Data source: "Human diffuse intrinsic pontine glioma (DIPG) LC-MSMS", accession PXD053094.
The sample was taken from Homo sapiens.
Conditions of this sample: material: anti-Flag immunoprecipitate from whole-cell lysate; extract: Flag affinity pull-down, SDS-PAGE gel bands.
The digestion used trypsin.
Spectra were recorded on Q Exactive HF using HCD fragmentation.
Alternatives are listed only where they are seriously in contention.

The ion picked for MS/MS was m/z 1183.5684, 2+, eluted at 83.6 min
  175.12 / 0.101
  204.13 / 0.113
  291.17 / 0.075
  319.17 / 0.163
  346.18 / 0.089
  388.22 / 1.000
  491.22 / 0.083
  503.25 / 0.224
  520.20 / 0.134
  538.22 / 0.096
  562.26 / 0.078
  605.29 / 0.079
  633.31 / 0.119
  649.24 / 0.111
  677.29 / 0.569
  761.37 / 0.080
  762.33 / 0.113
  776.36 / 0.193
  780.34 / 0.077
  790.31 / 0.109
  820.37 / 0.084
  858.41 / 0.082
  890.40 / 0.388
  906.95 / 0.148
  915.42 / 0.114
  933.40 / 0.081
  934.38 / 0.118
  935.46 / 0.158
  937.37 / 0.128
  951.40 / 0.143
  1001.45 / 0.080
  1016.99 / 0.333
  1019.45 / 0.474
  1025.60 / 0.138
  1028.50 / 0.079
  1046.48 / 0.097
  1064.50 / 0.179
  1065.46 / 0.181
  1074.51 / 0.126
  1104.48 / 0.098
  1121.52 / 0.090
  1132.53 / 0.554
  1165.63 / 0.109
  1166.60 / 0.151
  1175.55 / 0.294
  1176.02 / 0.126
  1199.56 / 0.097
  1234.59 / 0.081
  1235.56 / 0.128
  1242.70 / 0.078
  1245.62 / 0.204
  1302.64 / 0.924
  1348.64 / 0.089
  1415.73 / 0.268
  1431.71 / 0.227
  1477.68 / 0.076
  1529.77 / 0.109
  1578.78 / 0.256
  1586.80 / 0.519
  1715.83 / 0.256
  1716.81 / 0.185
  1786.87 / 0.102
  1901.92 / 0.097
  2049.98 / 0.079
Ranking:
* ISYTDAEGNLGLLENVC(+71.04)DPSGK: 90%
Elemental formula: C100H160N26O38S
Bond coverage: 17 of 21
Protein match: WD repeat and HMG-box DNA-binding protein 1 (WDHD1, O75717)
Position in protein: 288-309
Species: Homo sapiens
Neutral mass: 2365.122 Da
Residues whose order the peaks leave open: I1-T4, G21-K22
Peaks accounted for: y2 at 204.13, y3 at 291.17, b3-H2O at 346.18, y4 at 388.22, y5 at 503.25, b5-H2O at 562.26, y6 at 677.29, b7-H2O at 762.33, y7 at 776.36, b7 at 780.34, y16(2+) at 858.41, y8 at 890.40, b9-H2O at 933.40, b9-NH3 at 934.38, b9 at 951.40, y9-H2O at 1001.45, y9 at 1019.45, b10-H2O at 1046.48, b10 at 1064.50, y20-H2O(2+) at 1074.51, b11-NH3 at 1104.48, b11 at 1121.52, y10 at 1132.53, b12 at 1234.59, y11 at 1245.62, y12 at 1302.64, y13 at 1415.73, y14 at 1529.77, y15 at 1586.80, y16 at 1715.83, y17 at 1786.87, y18 at 1901.92